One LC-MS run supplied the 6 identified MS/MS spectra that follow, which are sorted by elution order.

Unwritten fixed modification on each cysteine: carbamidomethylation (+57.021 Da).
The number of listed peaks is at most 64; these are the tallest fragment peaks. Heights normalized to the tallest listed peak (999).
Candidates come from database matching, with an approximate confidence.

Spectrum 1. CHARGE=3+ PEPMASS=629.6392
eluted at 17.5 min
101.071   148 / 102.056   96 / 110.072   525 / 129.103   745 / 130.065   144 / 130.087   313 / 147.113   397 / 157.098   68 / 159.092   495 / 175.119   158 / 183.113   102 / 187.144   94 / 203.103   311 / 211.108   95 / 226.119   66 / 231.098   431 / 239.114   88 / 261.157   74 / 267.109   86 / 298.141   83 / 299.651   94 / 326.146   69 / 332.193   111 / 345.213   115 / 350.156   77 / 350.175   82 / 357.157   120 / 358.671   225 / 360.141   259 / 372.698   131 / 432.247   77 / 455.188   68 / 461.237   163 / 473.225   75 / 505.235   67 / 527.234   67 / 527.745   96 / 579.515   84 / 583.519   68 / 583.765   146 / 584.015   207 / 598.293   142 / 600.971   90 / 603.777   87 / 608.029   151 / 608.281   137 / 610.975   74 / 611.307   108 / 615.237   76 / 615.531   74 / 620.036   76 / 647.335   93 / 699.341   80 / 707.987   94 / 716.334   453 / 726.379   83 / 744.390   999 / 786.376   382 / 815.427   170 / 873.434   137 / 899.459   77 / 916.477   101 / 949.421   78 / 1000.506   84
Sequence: TEELQQQNTAPTNSPTK, 99%
Interpreted peaks: 101.071 is imm. Q; 102.056 is imm. E; 129.103 is y1-18; 130.087 is y1-17; 147.113 is y1; 203.103 is a2; 231.098 is b2; 345.213 is y3; 360.141 is b3; 372.698 is y7(2+); 432.247 is y4; 473.225 is b4; 647.335 is y6; 699.341 is y13-17(2+); 726.379 is y7-18; 744.390 is y7; 815.427 is y8; 916.477 is y9

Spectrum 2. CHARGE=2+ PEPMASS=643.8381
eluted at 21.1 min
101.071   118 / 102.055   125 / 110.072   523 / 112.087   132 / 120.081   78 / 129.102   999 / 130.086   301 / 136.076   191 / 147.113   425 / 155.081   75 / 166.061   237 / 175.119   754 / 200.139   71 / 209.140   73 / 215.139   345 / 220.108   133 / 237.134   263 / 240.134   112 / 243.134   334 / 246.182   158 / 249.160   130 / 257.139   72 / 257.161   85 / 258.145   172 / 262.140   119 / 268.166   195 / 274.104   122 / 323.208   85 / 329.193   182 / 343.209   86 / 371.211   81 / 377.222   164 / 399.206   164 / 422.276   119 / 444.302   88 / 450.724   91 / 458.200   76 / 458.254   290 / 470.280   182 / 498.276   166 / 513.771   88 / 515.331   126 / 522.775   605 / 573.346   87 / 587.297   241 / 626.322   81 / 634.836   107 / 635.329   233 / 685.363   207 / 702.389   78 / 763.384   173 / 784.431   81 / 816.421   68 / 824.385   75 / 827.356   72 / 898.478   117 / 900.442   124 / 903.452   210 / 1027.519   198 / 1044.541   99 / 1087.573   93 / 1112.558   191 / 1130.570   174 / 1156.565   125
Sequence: IEENVEELRR, 99%
Interpreted peaks: 102.055 is imm. E; 112.087 is imm. R-17; 175.119 is y1; 215.139 is a2; 243.134 is b2; 444.302 is y3; 458.254 is y7(2+); 513.771 is y8-18(2+); 522.775 is y8(2+); 573.346 is y4; 587.297 is y9(2+); 634.836 is p-18(2+); 635.329 is p-17(2+); 685.363 is y5-17; 702.389 is y5; 784.431 is y6-17; 898.478 is y7-17; 1027.519 is y8-17; 1044.541 is y8; 1112.558 is b9; 1156.565 is y9-17

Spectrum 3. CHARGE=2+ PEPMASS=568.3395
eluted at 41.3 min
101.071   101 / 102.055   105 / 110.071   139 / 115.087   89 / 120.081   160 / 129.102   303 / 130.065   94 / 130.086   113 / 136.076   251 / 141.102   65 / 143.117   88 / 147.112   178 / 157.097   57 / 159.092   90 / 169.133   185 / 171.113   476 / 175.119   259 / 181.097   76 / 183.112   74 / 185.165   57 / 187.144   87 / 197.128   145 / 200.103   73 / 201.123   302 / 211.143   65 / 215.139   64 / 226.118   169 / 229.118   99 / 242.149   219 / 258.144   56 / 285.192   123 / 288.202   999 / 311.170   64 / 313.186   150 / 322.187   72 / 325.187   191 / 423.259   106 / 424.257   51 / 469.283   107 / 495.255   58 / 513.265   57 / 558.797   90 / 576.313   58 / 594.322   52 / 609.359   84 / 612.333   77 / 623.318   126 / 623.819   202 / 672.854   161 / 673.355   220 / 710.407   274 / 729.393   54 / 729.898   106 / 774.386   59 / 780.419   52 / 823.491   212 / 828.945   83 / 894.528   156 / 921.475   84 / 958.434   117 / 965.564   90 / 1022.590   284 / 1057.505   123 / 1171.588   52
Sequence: IGAAITSVYLK, 99%
Interpreted peaks: 129.102 is y1-18; 130.086 is y1-17; 136.076 is imm. Y; 143.117 is a2; 147.112 is y1; 171.113 is b2; 200.103 is internal GAA; 242.149 is b3; 285.192 is a4; 313.186 is b4; 423.259 is y3; 609.359 is y5; 710.407 is y6; 823.491 is y7; 894.528 is y8; 965.564 is y9; 1022.590 is y10

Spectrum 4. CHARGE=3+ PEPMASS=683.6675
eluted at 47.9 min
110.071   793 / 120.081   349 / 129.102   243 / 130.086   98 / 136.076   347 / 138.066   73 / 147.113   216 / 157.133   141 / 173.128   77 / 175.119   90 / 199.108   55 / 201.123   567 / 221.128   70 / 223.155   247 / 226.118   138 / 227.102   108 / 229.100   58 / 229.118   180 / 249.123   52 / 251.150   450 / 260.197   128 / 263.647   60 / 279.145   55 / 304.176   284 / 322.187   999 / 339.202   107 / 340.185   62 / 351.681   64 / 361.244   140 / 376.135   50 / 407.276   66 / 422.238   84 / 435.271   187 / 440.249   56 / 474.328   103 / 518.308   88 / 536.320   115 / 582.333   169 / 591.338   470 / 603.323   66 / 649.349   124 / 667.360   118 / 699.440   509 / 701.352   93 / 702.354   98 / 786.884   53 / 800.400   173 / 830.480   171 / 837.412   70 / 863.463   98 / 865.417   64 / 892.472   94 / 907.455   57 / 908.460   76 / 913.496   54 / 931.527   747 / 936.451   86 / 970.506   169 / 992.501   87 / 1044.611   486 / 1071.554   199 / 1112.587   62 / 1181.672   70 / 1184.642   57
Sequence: DIFTSDADLTGISNHSSIR, 99%
Interpreted peaks: 110.071 is imm. H; 120.081 is imm. F; 175.119 is y1; 201.123 is a2; 229.118 is b2; 786.884 is y15(2+); 800.400 is y7; 837.412 is y16(2+); 970.506 is y9; 1071.554 is y10; 1184.642 is y11
Probable second peptide in the scan: AIHLTMPQLTLK (2+), giving 147.113 is y1; 260.197 is y2; 322.187 is b3; 361.244 is y3; 435.271 is b4; 474.328 is y4; 536.320 is b5; 667.360 is b6; 699.440 is y6; 830.480 is y7; 892.472 is b8; 931.527 is y8; 1044.611 is y9; 1181.672 is y10

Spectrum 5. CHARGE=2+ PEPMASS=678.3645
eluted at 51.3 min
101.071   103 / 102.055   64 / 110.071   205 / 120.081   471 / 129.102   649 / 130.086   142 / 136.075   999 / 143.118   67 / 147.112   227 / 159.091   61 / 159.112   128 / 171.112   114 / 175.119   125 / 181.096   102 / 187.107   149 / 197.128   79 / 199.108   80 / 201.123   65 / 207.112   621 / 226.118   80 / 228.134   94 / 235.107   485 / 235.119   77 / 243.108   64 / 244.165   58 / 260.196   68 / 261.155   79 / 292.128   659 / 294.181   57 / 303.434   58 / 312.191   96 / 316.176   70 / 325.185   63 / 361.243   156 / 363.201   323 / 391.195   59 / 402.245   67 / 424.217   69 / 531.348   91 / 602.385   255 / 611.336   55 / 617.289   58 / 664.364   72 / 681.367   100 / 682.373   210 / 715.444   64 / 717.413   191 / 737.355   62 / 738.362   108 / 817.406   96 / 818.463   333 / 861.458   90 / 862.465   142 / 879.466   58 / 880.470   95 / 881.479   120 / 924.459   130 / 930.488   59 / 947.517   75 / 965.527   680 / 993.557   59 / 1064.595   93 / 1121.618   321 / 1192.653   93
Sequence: YAGVFTDAGLTLK, 99%
Interpreted peaks: 120.081 is imm. F; 129.102 is y1-18; 130.086 is y1-17; 136.075 is imm. Y; 143.118 is internal GL-28; 147.112 is y1; 171.112 is internal GL; 207.112 is a2; 228.134 is internal AGV; 235.107 is b2; 260.196 is y2; 292.128 is b3; 361.243 is y3; 363.201 is a4; 391.195 is b4; 531.348 is y5; 602.385 is y6; 717.413 is y7; 818.463 is y8; 947.517 is y9-18; 965.527 is y9; 1064.595 is y10; 1121.618 is y11; 1192.653 is y12

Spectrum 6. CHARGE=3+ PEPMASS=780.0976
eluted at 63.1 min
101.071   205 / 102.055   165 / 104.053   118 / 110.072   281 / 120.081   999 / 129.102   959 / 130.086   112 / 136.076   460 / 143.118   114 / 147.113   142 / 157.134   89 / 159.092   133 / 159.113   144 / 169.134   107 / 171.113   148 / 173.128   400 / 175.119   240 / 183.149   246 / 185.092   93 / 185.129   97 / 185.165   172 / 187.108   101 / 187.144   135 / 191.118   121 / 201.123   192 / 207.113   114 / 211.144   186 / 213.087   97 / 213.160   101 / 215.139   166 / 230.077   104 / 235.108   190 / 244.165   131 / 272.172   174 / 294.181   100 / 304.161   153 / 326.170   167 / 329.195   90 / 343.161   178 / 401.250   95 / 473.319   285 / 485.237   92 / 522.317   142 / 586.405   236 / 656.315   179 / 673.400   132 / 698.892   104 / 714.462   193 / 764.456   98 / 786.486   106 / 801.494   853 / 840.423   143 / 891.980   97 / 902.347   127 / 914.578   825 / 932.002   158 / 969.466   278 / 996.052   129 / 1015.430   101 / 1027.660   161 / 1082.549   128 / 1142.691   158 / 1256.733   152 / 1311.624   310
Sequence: FSIKSNYELNDILSQLGIRK, 99%
Interpreted peaks: 101.071 is imm. Q; 102.055 is imm. E; 120.081 is imm. F; 129.102 is y1-18; 130.086 is y1-17; 136.076 is imm. Y; 143.118 is internal LG-28; 147.113 is y1; 171.113 is internal LG; 173.128 is internal SI-28; 201.123 is internal SI; 207.113 is a2; 230.077 is internal ND; 235.108 is b2; 343.161 is internal LND; 401.250 is y7(2+); 473.319 is y4; 485.237 is b8(2+); 586.405 is y5; 656.315 is b11(2+); 714.462 is y6; 801.494 is y7; 840.423 is b7; 914.578 is y8; 932.002 is y16(2+); 969.466 is b8; 996.052 is y17(2+); 1027.660 is y9; 1082.549 is b9; 1142.691 is y10; 1256.733 is y11; 1311.624 is b11

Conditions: Protease for the digest: trypsin. The data come from Q Exactive HF-X.